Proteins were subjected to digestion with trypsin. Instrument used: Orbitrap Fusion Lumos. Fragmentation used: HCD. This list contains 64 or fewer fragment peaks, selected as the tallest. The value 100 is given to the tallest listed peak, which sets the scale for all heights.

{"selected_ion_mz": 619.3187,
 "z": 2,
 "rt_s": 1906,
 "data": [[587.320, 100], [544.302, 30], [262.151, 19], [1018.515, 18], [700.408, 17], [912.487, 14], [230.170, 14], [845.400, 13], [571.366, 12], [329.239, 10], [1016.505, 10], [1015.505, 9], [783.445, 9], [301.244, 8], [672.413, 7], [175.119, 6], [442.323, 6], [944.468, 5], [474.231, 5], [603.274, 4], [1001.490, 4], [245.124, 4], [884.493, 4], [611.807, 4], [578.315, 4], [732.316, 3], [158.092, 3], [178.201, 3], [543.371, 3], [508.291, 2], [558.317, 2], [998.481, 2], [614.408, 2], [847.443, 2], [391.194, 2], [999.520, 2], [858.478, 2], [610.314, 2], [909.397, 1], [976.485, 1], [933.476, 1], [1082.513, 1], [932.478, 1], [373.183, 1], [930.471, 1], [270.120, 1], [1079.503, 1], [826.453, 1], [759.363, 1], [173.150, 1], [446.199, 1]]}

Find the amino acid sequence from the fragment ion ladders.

Precursor m/z 619.3187 at 2+ works out to 1236.623 Da neutral mass.

The y-ion series, read from the C-terminus, with a start of 19.018 (water plus a proton):
y1 175.119: +156.101 = R
y2 262.151: +87.032 = S
y3 391.194: +129.043 = E
y(n) 909.397: +518.203 = unidentified residues
Spacing between the final y ion and MH+: 328.23 = V with the terminal +229.16

The b series goes from the N-terminus, and its starting value is a proton (1.007):
b1 329.239: +328.232 = V with the terminal +229.16
b2 442.323: +113.084 = L/I
b3 571.366: +129.043 = E
b4 700.408: +129.042 = E
b5 847.443: +147.035 = M(+15.99)
b6 976.485: +129.042 = E
Gap between the last b ion and the whole peptide (MH+, less water): 243.13 = a gap, perhaps R + S

The peptide assignment is [TMT6plex]-VLEEM[Oxidation]ESR, for which the calculated mass is 1236.622 Da. The steps do not tell L from I, so the letters chosen there are not shown by the ladders.

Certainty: 0.99
Fragment ions: 175.119 -> y1, 262.151 -> y2, 391.194 -> y3, 909.397 -> y7, 329.239 -> b1, 442.323 -> b2, 571.366 -> b3, 700.408 -> b4, 847.443 -> b5, 976.485 -> b6, 158.092 -> y1-NH3, 245.124 -> y2-NH3, 373.183 -> y3-H2O, 474.231 -> y4-CH4SO, 603.274 -> y5-CH4SO, 732.316 -> y6-CH4SO, 845.400 -> y7-CH4SO, 446.199 -> y7-H2O^2, 783.445 -> b5-CH4SO, 912.487 -> b6-CH4SO, 999.520 -> b7-CH4SO, 301.244 -> a1, 543.371 -> a3, 672.413 -> a4, 587.320 -> p-CH4SO^2, 610.314 -> p-H2O^2, 230.170 -> intact tag